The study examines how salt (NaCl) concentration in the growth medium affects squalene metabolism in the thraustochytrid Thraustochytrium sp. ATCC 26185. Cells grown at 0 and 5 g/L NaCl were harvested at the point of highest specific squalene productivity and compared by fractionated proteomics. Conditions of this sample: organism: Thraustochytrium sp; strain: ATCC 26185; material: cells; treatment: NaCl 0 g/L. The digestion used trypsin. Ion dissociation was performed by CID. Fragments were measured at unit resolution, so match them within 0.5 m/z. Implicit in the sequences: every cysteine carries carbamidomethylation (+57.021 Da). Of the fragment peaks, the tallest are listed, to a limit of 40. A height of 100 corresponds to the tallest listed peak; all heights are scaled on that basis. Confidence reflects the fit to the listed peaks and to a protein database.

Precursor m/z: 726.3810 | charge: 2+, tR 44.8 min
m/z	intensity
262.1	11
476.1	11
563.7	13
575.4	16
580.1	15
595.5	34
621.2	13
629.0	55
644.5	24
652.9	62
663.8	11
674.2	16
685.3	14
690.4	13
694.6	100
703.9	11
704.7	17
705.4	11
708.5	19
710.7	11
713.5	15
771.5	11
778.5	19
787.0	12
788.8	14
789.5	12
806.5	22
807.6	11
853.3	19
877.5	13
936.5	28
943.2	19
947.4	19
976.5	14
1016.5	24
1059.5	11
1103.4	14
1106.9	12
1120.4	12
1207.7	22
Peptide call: FPTGLM[Oxidation]DVVSIEK - very high
Chemical formula: C65H106N14O21S; Calculated monoisotopic mass: 1450.7378 Da; Error: +6.7 ppm; Bonds covered: 7 of 12; Observed mass: 1450.747 Da; Order not shown by the fragments: T3-L5, S10-K13
Fragment ions: 575.4 -> y5, 595.5 -> y11-H2O²⁺, 652.9 -> y12²⁺, 771.5 -> y7-H2O, 778.5 -> b7, 789.5 -> y7, 877.5 -> b8, 936.5 -> y8, 976.5 -> b9, 1207.7 -> y11